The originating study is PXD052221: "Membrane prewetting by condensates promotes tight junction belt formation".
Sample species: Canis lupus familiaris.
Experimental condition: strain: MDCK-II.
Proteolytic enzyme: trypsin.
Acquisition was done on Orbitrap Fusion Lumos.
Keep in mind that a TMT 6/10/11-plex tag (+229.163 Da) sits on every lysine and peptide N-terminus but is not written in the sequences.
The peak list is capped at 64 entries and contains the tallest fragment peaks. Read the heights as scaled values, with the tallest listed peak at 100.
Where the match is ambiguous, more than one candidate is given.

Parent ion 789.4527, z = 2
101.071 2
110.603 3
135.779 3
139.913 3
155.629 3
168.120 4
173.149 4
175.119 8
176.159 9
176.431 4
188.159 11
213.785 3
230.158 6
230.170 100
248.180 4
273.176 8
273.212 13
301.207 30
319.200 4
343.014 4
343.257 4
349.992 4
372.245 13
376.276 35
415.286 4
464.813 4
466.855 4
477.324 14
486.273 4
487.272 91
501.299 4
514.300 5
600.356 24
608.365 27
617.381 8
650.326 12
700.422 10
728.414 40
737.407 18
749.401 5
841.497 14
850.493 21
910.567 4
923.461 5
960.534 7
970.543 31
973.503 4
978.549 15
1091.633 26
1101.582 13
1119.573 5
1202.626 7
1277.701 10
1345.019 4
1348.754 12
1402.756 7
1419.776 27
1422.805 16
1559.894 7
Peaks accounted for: 376.276 -> y1 +K, 477.324 -> y2 +T, 608.365 -> y3 +M, 737.407 -> y4 +E, 850.493 -> y5 +L, 978.549 -> y6 +Q, 1091.633 -> y7 +L, 1277.701 -> y9 +AD, 301.207 -> b1 +A, 372.245 -> b2 +A, 487.272 -> b3 +D, 600.356 -> b4 +L, 728.414 -> b5 +Q, 841.497 -> b6 +L, 970.543 -> b7 +E, 1101.582 -> b8 +M, 1202.626 -> b9 +T, 960.534 -> y6-H2O, 273.212 -> a1, 700.422 -> a5, 101.071 -> imm(Q), 230.170 -> cleaved tag
Likeliest peptide: AADLQLEMTK
Chance of being right: 99%
Molecular formula: C63[13C]8H122N14[15N]2O21S
Calculated monoisotopic mass: 1576.8900 Da
Precursor mass error: +0.5 ppm
Matched intensity: 71%
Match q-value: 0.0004
Protein's organism: Canis lupus
Neutral mass: 1576.891 Da